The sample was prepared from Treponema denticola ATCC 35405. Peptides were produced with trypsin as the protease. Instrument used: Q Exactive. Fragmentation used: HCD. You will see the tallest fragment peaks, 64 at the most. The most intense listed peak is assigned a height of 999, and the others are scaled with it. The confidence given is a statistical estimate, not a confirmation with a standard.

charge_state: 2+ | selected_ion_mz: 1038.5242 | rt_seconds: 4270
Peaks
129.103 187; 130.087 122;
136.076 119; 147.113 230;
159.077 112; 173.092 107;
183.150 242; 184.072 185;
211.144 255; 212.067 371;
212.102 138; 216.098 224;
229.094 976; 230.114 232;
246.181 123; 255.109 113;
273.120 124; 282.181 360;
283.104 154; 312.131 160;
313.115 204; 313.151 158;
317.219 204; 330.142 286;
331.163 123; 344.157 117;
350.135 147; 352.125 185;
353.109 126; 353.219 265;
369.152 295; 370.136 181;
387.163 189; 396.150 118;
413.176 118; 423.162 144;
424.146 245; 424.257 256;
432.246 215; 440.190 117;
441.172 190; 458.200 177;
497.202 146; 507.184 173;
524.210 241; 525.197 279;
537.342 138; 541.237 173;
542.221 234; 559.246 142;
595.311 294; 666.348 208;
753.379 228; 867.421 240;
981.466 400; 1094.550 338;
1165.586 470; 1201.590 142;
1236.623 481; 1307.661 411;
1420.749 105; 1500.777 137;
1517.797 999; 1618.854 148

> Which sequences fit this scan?
NNTGATPLAAALNNSAYDAVK
Match confidence: firm, 99%

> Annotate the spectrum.
1517.797: y15
229.094: b2
1236.623: y12
1165.586: y11
1307.661: y13
981.466: y9
212.067: b2-NH3
282.181: int(PLA)
1094.550: y10
369.152: b4-H2O
595.311: y5
330.142: b3
353.219: int(PLAA)
424.257: int(PLAAA)
211.144: int(PL)
183.150: int(PL-CO)
867.421: y8
542.221: b6-NH3
230.114: int(TGA)
147.113: y1
753.379: y7
216.098: int(NT)
432.246: y4
666.348: y6
313.115: b3-NH3
317.219: y3
441.172: b5-NH3
387.163: b4
129.103: y1-H2O
370.136: b4-NH3
458.200: b5
541.237: b6-H2O
312.131: b3-H2O
1618.854: y16
350.135: int(AYD)
559.246: b6
212.102: int(TGA-H2O)
537.342: int(PLAAAL)
1500.777: y15-NH3
273.120: int(NTG)
331.163: int(TGAT)
246.181: y2
130.087: y1-NH3
136.076: imm. Y
440.190: b5-H2O
344.157: int(NTGA)
255.109: int(NTG-H2O)
159.077: int(TG)
173.092: int(AT)
1420.749: y14

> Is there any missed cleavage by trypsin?
No missed cleavages.

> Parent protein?
Ankyrin repeat protein (TDE_2693, Q73J83), residues 96 to 116.

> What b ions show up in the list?
b2, b3, b4, b5 and b6.

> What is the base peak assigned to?
For m/z 1517.797, the assignment is y15: the last 15 residues (PLAAALNNSAYDAVK), charge 1+.